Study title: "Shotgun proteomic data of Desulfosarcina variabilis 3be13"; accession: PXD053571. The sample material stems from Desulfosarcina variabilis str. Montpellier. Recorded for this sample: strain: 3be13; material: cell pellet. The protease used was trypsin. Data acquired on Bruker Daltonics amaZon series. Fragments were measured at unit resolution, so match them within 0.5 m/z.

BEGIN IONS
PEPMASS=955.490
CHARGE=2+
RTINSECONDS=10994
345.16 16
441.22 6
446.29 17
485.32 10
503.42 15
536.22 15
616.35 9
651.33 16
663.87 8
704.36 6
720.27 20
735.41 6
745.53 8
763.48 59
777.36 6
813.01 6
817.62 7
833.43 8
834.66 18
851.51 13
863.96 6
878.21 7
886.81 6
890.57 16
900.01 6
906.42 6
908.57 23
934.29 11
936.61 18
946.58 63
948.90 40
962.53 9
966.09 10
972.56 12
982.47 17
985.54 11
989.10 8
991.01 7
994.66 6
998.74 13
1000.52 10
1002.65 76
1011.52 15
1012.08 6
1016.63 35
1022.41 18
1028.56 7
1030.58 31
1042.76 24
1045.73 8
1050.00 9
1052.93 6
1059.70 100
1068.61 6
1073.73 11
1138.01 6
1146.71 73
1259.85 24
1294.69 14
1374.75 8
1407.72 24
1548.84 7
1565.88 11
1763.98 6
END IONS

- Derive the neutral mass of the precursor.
  The expression (m/z − 1.00728) × 2 evaluates to 1908.965 Da.

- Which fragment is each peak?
  345.16 y3; 446.29 y4; 503.42 y5; 616.35 y6; 763.48 y7; 834.66 y8; 1002.65 y10; 1059.70 y11; 1146.71 y12; 1259.85 y13; 1374.75 y14; 536.22 b5; 651.33 b6; 851.51 b8; 908.57 b9; 1294.69 b13; 1407.72 b14; 1565.88 b16; 1763.98 b18; 485.32 y5-H2O; 745.53 y7-H2O; 817.62 y8-NH3; 985.54 y10-NH3; 1042.76 y11-NH3; 833.43 b8-H2O; 890.57 b9-H2O; 1548.84 b16-NH3; 946.58 precursor-H2O^2+

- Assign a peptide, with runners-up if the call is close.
  #1 IGAFFDLSGPAAFIGTPTK - 0.99

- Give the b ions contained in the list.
  b5, b6, b8, b9, b13, b14, b16 and b18.

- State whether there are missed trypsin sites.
  No site was missed.

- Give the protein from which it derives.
  Branched-chain amino acid ABC transporter substrate-binding protein (livK-1, A0A5K7ZAU4, Desulfosarcina widdelii), residues 31 to 49.